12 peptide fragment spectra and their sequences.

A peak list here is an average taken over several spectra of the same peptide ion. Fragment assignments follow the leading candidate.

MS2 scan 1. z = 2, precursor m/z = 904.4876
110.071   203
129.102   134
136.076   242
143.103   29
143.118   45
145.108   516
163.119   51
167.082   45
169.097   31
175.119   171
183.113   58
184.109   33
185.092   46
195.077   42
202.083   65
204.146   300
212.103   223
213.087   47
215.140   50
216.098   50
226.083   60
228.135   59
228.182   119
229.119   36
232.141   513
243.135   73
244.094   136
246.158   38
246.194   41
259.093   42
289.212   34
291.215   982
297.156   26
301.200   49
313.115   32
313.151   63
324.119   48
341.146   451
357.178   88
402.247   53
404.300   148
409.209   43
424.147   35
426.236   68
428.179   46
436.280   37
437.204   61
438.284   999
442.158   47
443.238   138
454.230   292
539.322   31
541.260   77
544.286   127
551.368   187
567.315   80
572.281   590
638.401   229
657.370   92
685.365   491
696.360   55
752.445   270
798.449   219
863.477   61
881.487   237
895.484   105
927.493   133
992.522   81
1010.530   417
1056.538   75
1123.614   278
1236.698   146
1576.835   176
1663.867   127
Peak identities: {"438.28": "y2", "291.22": "y1", "572.28": "b4", "145.11": "whole tag", "232.14": "b1", "685.37": "b5", "341.15": "internal PNE", "1010.53": "y7", "204.15": "a1", "454.23": "internal PNEL", "1123.61": "y8", "752.45": "y5", "881.49": "y6", "638.40": "y4", "212.10": "internal PN", "798.45": "b6", "551.37": "y3", "1576.84": "y12", "1236.70": "y9", "443.24": "b3", "244.09": "internal NE", "927.49": "b7", "544.29": "a4", "895.48": "precursor-H2O^2", "657.37": "a5", "357.18": "internal NEL", "992.52": "y7-H2O", "567.32": "internal PNELI", "1056.54": "b8", "243.14": "internal EL", "202.08": "internal NS", "863.48": "y6-H2O", "226.08": "internal NE-H2O", "696.36": "internal PNELIE", "215.14": "internal EL-CO", "216.10": "internal NE-CO", "301.20": "a2", "259.09": "internal EE", "184.11": "internal PN-CO"}
Putative peptide: (+144.10)-SPNELIEENSIFK(+144.10) (prob. 99%)
PTMs: an iTRAQ 4-plex tag on the N-terminus and an iTRAQ 4-plex tag on K13
Elemental formula: C75[13C]6H130N18[15N]2O26
Cleavages seen: 11 of 12

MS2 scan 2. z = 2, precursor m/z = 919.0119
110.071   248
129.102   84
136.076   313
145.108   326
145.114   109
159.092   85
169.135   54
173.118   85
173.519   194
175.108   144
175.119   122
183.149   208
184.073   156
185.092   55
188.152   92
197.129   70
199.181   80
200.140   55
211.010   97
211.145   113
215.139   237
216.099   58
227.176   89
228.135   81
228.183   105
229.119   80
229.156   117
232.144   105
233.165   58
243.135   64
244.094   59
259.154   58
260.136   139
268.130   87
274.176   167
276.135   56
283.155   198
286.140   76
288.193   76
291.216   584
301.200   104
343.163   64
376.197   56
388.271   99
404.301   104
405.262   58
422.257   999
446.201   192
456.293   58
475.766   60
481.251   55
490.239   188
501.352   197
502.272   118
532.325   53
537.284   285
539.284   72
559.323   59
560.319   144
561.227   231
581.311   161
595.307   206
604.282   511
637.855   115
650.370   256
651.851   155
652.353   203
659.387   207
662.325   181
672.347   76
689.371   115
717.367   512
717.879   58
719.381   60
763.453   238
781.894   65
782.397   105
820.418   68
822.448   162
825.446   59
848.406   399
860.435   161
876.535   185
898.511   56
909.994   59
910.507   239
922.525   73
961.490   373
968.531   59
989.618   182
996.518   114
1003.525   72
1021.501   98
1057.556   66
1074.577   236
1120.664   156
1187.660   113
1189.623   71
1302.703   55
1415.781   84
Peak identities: {"422.26": "y2", "291.22": "y1", "717.37": "b6", "604.28": "b5", "848.41": "b7", "961.49": "b8", "145.11": "whole tag", "537.28": "y3", "650.37": "y4", "910.51": "precursor-NH3^2", "763.45": "y5", "1074.58": "b9", "490.24": "b4", "876.54": "y6", "989.62": "y7", "1120.66": "y8", "689.37": "a6", "1187.66": "b10", "232.14": "b1", "1415.78": "b12", "820.42": "a7", "1057.56": "b9-NH3", "376.20": "b3"}
Putative peptide: (+144.10)-SSGNNLMLLLLDMK(+144.10) (prob. 99%)
PTMs: an iTRAQ 4-plex tag on the N-terminus and an iTRAQ 4-plex tag on K14
Elemental formula: C74[13C]6H141N19[15N]2O23S2
Cleavages seen: 12 of 13

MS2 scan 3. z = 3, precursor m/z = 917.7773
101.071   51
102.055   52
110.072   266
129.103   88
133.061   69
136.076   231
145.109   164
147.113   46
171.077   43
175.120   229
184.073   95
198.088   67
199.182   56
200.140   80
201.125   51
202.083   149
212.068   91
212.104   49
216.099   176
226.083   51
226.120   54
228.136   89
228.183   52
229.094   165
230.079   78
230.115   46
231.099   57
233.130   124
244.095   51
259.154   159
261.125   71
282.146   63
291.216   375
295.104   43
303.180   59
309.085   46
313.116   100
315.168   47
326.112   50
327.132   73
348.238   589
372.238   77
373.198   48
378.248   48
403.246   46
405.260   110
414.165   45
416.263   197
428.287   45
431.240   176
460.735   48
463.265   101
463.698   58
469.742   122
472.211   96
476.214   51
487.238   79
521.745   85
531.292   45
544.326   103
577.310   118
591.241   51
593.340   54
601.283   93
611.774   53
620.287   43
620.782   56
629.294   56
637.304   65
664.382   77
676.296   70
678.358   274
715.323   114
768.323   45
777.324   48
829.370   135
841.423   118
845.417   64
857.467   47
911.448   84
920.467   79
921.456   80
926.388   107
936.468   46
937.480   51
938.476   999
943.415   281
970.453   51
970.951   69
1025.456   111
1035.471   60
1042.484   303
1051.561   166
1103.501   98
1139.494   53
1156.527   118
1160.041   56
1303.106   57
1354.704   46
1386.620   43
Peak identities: {"938.48": "y7", "348.24": "y2", "291.22": "y1", "1042.48": "b8", "943.42": "b7", "678.36": "y5", "136.08": "Y immonium", "216.10": "internal NT", "1051.56": "y8", "229.09": "internal NN", "145.11": "whole tag", "259.15": "b1", "202.08": "internal NS", "829.37": "b6", "233.13": "internal PY-CO", "469.74": "y7^2", "577.31": "y4", "1156.53": "b9", "841.42": "y6", "715.32": "b5", "1025.46": "b8-NH3", "926.39": "b7-NH3", "463.27": "y3", "184.07": "internal NS-H2O", "601.28": "b4", "921.46": "y7-NH3", "920.47": "y7-H2O", "487.24": "b3", "230.08": "internal ND", "261.13": "internal PY", "198.09": "internal NT-H2O", "231.10": "internal TE", "1139.49": "b9-NH3", "102.06": "E immonium", "226.08": "internal EN-H2O", "244.10": "internal EN", "591.24": "internal PYTND", "476.21": "internal PYTN", "201.13": "internal SL", "373.20": "b2", "460.74": "y7-H2O^2", "315.17": "internal VNT", "1386.62": "b11"}
Putative peptide: (+144.10)-NNNNNNNVNTENSLLPYTNDGK(+144.10) (prob. 99%)
PTMs: an iTRAQ 4-plex tag on the N-terminus and an iTRAQ 4-plex tag on K22
Elemental formula: C107[13C]6H179N35[15N]2O43
Cleavages seen: 18 of 21

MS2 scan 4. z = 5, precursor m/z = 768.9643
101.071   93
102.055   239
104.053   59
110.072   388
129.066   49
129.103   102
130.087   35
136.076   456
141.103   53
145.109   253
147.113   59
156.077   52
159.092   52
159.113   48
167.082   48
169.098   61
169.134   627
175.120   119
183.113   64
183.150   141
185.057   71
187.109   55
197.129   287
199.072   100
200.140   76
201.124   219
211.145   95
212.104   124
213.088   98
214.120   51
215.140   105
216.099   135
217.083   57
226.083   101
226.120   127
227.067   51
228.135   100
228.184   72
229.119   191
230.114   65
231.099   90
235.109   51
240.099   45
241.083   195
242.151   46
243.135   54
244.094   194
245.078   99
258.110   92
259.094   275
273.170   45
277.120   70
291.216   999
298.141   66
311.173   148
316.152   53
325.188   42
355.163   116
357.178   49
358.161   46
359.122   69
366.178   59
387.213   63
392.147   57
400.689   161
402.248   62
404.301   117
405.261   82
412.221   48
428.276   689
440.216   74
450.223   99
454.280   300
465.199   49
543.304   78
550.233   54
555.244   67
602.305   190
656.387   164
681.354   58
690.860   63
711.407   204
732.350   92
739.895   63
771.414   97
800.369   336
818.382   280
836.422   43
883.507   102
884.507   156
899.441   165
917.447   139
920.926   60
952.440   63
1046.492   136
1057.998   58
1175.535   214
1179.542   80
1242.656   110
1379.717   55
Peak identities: {"291.22": "y1", "428.28": "y2", "110.07": "H immonium", "800.37": "b6-H2O", "818.38": "b6", "145.11": "whole tag", "102.06": "E immonium", "1175.54": "b9", "602.31": "b4", "899.44": "b7-H2O", "656.39": "y4", "884.51": "y6", "311.17": "internal PVN", "917.45": "b7", "1046.49": "b8", "1242.66": "y9", "771.41": "y5", "101.07": "Q immonium", "543.30": "y3", "440.22": "internal PVNE", "359.12": "internal NED", "555.24": "internal PVNED", "298.14": "internal ESV-H2O", "739.90": "y11^2", "387.21": "b2", "366.18": "internal LDH", "681.35": "y10-H2O^2", "392.15": "internal DEF", "1379.72": "y10", "316.15": "internal ESV", "357.18": "internal QLD", "358.16": "internal VEE", "273.17": "b1"}
Putative peptide: (+144.10)-QNSQESVEEIPVNEDEFEDVHTEQLDLDHK(+144.10) (prob. 99%)
PTMs: an iTRAQ 4-plex tag on the N-terminus and an iTRAQ 4-plex tag on K30
Elemental formula: C157[13C]6H250N42[15N]2O63
Cleavages seen: 16 of 29

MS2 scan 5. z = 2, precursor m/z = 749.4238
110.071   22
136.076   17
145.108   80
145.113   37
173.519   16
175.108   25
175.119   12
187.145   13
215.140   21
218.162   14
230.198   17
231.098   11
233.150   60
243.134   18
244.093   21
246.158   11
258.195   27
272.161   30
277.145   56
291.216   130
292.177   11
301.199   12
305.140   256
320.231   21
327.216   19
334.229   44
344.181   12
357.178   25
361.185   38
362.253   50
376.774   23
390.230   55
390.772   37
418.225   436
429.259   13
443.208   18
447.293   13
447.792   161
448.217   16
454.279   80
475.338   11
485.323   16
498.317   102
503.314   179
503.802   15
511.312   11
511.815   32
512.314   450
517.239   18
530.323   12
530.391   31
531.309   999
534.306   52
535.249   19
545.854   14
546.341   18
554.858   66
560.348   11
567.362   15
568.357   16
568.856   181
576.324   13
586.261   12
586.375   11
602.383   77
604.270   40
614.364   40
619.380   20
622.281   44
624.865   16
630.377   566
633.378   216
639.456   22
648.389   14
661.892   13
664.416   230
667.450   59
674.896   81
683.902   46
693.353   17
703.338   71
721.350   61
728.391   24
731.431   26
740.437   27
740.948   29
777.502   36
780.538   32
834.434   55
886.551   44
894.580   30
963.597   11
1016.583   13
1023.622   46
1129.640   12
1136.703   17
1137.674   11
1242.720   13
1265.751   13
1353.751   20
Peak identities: {"664.42": "y4", "291.22": "y1", "454.28": "y2", "145.11": "whole tag", "703.34": "b6-H2O", "721.35": "b6", "834.43": "b7", "622.28": "b5", "604.27": "b5-H2O", "361.19": "b2", "777.50": "y5", "535.25": "b4", "517.24": "b4-H2O", "136.08": "Y immonium", "693.35": "a6", "448.22": "b3", "567.36": "y3", "218.16": "a1", "963.60": "y7", "1137.67": "y9", "246.16": "b1"}
Putative peptide: (+144.10)-TDSSSVIPLYK(+144.10) (prob. 99%)
PTMs: an iTRAQ 4-plex tag on the N-terminus and an iTRAQ 4-plex tag on K11
Elemental formula: C62[13C]6H112N14[15N]2O21
Cleavages seen: 10 of 10

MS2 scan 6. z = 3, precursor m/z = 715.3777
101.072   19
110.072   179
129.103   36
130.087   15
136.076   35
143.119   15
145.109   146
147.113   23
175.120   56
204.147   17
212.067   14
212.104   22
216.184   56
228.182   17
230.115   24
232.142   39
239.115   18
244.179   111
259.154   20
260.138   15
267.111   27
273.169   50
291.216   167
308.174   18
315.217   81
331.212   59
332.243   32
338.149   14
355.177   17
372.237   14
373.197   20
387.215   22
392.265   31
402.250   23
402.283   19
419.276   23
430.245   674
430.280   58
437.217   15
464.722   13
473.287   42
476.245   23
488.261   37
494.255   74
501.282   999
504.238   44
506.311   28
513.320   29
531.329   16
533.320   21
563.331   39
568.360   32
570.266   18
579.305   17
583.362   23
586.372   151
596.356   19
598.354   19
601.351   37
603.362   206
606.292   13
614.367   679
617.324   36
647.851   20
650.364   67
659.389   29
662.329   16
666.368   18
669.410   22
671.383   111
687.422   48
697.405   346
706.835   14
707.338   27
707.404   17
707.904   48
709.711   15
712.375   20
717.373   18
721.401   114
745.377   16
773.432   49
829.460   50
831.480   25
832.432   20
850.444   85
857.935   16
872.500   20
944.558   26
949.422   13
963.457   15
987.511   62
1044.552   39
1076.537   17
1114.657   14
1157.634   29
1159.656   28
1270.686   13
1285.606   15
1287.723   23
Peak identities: {"110.07": "H immonium", "291.22": "y1", "145.11": "whole tag", "721.40": "y6", "850.44": "y7", "494.26": "y8^2", "650.36": "y5", "331.21": "b2", "430.28": "b3", "773.43": "b6", "232.14": "b1", "563.33": "y4", "1044.55": "b9", "392.27": "y2", "1157.63": "b10", "513.32": "b4-H2O", "659.39": "b5", "506.31": "y3", "872.50": "b7", "647.85": "b11^2", "712.38": "b12^2", "832.43": "y7-H2O", "402.28": "a3", "101.07": "Q immonium", "308.17": "internal GLH", "204.15": "a1", "579.31": "y10^2", "857.94": "y15^2", "531.33": "b4", "437.22": "internal GLHE", "709.71": "precursor-NH3^3", "338.15": "internal HEA"}
Putative peptide: (+144.10)-SVVTQNVDGLHEASGNTK(+144.10) (prob. 99%)
PTMs: an iTRAQ 4-plex tag on the N-terminus and an iTRAQ 4-plex tag on K18
Elemental formula: C84[13C]6H150N26[15N]2O32
Cleavages seen: 17 of 17
Organism: Plasmodium falciparum

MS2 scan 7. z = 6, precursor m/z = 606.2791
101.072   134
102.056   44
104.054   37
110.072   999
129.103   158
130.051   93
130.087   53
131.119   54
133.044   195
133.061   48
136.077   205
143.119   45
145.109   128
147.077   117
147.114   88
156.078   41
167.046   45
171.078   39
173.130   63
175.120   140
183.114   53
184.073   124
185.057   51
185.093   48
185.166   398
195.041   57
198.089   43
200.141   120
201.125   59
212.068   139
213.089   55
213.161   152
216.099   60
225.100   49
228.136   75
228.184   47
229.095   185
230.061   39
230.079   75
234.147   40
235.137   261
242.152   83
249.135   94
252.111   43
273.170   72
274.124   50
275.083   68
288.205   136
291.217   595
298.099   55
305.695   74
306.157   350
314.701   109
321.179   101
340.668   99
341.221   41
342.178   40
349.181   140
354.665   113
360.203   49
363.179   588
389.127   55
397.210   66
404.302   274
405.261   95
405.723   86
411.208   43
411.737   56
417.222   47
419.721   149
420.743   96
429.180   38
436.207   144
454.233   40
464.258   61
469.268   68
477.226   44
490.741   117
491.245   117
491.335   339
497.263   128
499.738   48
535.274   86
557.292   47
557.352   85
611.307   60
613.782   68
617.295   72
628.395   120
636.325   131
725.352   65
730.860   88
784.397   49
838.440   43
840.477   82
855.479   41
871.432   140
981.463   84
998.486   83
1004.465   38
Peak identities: {"110.07": "H immonium", "291.22": "y1", "363.18": "b5^2", "306.16": "b4^2", "491.34": "y3", "404.30": "y2", "133.04": "C(cam) immonium", "229.10": "internal NN", "419.72": "b6^2", "101.07": "Q immonium", "145.11": "whole tag", "497.26": "b3", "200.14": "internal NL-CO", "628.40": "y4", "354.67": "b5-NH3^2", "314.70": "y4^2", "420.74": "y6^2", "249.14": "b3^2", "840.48": "y6", "228.14": "internal NL", "305.70": "y4-H2O^2", "273.17": "b1", "275.08": "internal C(+57.02)N", "613.78": "b9^2", "469.27": "a3", "725.35": "b5", "173.13": "internal SL-CO", "464.26": "y7^2", "611.31": "b4", "201.13": "internal SL", "411.74": "y6-H2O^2", "298.10": "internal HC(+57.02)", "389.13": "internal C(+57.02)NN", "213.09": "internal PD", "183.11": "internal SL-H2O", "274.12": "internal LC(+57.02)", "225.10": "internal SH", "360.20": "b2", "499.74": "b7^2", "185.09": "internal SP", "411.21": "b6-NH3^2", "252.11": "internal HN", "838.44": "b6", "342.18": "internal NNL"}
Putative peptide: (+144.10)-QSHNNLC(+57.02)NNINNNHC(+57.02)DLC(+57.02)HTTSPDHSLK(+144.10) (prob. 99%)
PTMs: an iTRAQ 4-plex tag on the N-terminus, carbamidomethylation on C7, carbamidomethylation on C15, carbamidomethylation on C18 and an iTRAQ 4-plex tag on K28
Elemental formula: C140[13C]6H230N50[15N]2O51S3
Cleavages seen: 14 of 27

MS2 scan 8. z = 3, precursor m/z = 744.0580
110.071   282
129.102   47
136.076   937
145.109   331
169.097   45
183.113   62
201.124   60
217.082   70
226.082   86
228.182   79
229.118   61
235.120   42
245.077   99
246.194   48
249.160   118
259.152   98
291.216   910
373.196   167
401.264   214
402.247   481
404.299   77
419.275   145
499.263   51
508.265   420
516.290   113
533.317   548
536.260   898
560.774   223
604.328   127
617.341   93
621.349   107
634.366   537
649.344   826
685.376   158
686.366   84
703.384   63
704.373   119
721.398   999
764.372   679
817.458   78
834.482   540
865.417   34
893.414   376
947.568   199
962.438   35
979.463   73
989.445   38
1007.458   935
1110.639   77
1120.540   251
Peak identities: {"721.40": "y5", "136.08": "Y immonium", "1007.46": "b7", "291.22": "y1", "536.26": "b3", "649.34": "b4", "764.37": "b5", "533.32": "y3", "834.48": "y6", "634.37": "y4", "402.25": "y2-NH3", "508.27": "a3", "893.41": "b6", "145.11": "whole tag", "1120.54": "b8", "401.26": "y2-H2O", "947.57": "y7", "373.20": "b2", "419.28": "y2", "704.37": "y5-NH3", "516.29": "y3-NH3", "621.35": "a4", "245.08": "internal DE", "259.15": "b1", "617.34": "y4-NH3", "817.46": "y6-NH3", "1110.64": "y8", "979.46": "a7", "217.08": "internal DE-CO", "703.38": "y5-H2O", "183.11": "internal LS-H2O", "229.12": "internal ID", "201.12": "internal LS", "989.45": "b7-H2O", "865.42": "a6"}
Putative peptide: (+144.10)-NNYIDENIYLLSTNQK(+144.10) (prob. 99%)
PTMs: an iTRAQ 4-plex tag on the N-terminus and an iTRAQ 4-plex tag on K16
Elemental formula: C93[13C]6H156N24[15N]2O32
Cleavages seen: 15 of 15

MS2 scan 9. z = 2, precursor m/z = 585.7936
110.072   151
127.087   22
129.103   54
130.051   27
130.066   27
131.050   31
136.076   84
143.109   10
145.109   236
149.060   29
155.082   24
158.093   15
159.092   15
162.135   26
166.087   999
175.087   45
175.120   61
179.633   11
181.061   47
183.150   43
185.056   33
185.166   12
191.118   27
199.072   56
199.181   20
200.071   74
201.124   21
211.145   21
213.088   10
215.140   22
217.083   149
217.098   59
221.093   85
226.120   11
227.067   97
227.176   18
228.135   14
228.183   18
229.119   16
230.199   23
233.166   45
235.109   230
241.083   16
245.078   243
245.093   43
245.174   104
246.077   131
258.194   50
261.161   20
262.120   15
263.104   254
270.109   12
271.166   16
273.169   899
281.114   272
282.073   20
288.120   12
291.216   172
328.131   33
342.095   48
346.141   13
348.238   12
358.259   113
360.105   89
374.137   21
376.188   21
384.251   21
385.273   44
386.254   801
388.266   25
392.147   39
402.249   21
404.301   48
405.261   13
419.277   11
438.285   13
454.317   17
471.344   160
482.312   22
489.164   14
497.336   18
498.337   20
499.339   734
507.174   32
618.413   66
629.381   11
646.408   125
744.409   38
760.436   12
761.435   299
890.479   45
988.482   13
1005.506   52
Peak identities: {"166.09": "y1", "273.17": "b1", "386.25": "b2", "499.34": "b3", "761.44": "b5", "281.11": "y2", "263.10": "y2-H2O", "245.08": "internal DE", "145.11": "whole tag", "471.34": "a3", "217.08": "internal DE-CO", "646.41": "b4", "358.26": "a2", "245.17": "a1", "227.07": "internal DE-H2O", "360.11": "internal DED", "618.41": "a4", "1005.51": "b7", "342.10": "internal DED-H2O", "233.17": "internal LF-CO", "890.48": "b6", "392.15": "y3-H2O", "744.41": "b5-NH3", "507.17": "y4-H2O", "482.31": "b3-NH3", "376.19": "internal LFD", "261.16": "internal LF", "199.18": "internal IL-CO", "227.18": "internal IL", "988.48": "b7-NH3", "629.38": "b4-NH3"}
Putative peptide: (+144.10)-QILFDEDF (prob. 99%)
PTMs: an iTRAQ 4-plex tag on the N-terminus
Elemental formula: C52[13C]3H79N10[15N]O17
Cleavages seen: 7 of 7

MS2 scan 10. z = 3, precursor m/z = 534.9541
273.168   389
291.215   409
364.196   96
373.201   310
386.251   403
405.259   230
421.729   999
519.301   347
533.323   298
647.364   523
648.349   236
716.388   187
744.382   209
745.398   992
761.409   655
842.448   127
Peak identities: {"421.73": "y6^2", "745.40": "y5", "761.41": "b5", "647.36": "b4", "291.22": "y1", "386.25": "b2", "273.17": "b1", "519.30": "y3", "373.20": "y5^2", "533.32": "b3", "648.35": "y4", "405.26": "y2", "744.38": "b5-NH3", "842.45": "y6", "364.20": "y5-H2O^2"}
Putative peptide: (+144.10)-QIFNNPPENNK(+144.10) (prob. 99%)
PTMs: an iTRAQ 4-plex tag on the N-terminus and an iTRAQ 4-plex tag on K11
Elemental formula: C65[13C]6H111N19[15N]2O21
Cleavages seen: 10 of 10

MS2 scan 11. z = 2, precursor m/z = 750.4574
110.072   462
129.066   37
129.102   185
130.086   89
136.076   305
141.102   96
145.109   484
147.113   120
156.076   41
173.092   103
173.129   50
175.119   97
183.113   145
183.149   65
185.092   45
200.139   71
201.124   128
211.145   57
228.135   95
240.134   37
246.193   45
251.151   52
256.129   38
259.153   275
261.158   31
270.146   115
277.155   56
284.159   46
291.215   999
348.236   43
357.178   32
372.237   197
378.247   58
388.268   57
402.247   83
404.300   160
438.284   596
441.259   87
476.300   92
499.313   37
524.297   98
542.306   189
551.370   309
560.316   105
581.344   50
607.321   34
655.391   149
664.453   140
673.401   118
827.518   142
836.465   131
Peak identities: {"291.22": "y1", "438.28": "y2", "145.11": "whole tag", "551.37": "y3", "136.08": "Y immonium", "259.15": "b1", "372.24": "b2", "542.31": "b4-H2O", "655.39": "b5-H2O", "183.11": "internal IS-H2O", "827.52": "y5", "664.45": "y4", "836.47": "b6", "201.12": "internal IS", "673.40": "b5", "560.32": "b4", "441.26": "b3-H2O", "277.16": "internal LY", "173.13": "internal IS-CO", "261.16": "internal IF"}
Putative peptide: (+144.10)-NISTLYIIFK(+144.10) (prob. 99%)
PTMs: an iTRAQ 4-plex tag on the N-terminus and an iTRAQ 4-plex tag on K10
Elemental formula: C67[13C]6H118N14[15N]2O17
Cleavages seen: 8 of 9

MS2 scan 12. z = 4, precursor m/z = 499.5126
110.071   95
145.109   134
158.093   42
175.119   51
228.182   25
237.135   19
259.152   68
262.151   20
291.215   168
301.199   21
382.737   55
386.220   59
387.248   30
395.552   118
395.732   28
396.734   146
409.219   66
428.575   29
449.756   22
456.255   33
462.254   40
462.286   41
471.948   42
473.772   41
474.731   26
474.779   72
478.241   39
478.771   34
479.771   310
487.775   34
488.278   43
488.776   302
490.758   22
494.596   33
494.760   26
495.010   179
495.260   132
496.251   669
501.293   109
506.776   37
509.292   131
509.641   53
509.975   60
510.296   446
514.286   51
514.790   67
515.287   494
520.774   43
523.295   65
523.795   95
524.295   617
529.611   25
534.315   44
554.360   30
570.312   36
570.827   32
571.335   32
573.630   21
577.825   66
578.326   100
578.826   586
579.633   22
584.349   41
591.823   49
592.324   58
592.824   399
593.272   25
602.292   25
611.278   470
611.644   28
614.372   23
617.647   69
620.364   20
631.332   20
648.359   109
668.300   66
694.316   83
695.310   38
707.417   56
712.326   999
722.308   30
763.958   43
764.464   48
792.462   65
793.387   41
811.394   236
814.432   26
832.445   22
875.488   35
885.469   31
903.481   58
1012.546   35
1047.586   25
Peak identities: {"712.33": "y6", "496.25": "y4", "524.30": "b8^2", "515.29": "b8-H2O^2", "611.28": "y5", "592.82": "b9^2", "479.77": "b7-H2O^2", "488.78": "b7^2", "811.39": "y7", "495.01": "precursor-H2O^4", "396.73": "b5^2", "145.11": "whole tag", "495.26": "precursor-NH3^4", "395.55": "b9^3", "110.07": "H immonium", "694.32": "y6-H2O", "259.15": "b1", "409.22": "y3", "792.46": "b5", "175.12": "y1", "764.46": "a5", "534.32": "internal FGGK(+144.10)", "158.09": "y1-NH3", "793.39": "y7-H2O", "462.25": "b11^3", "478.24": "y4-H2O", "695.31": "y6-H2O 13C", "387.25": "internal GGK(+144.10)", "428.58": "b10^3", "474.73": "y8^2", "593.27": "y5-H2O", "1047.59": "b8", "529.61": "b13^3", "602.29": "y11^2", "579.63": "y15^3", "262.15": "y2", "237.14": "internal HV"}
Putative peptide: (+144.10)-NFGGK(+144.10)PSAHVTDSFSR (prob. 99%)
PTMs: an iTRAQ 4-plex tag on the N-terminus and an iTRAQ 4-plex tag on K5
Elemental formula: C82[13C]6H135N25[15N]2O26
Cleavages seen: 11 of 15

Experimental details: Species: Plasmodium falciparum. Which fragmentation method? HCD.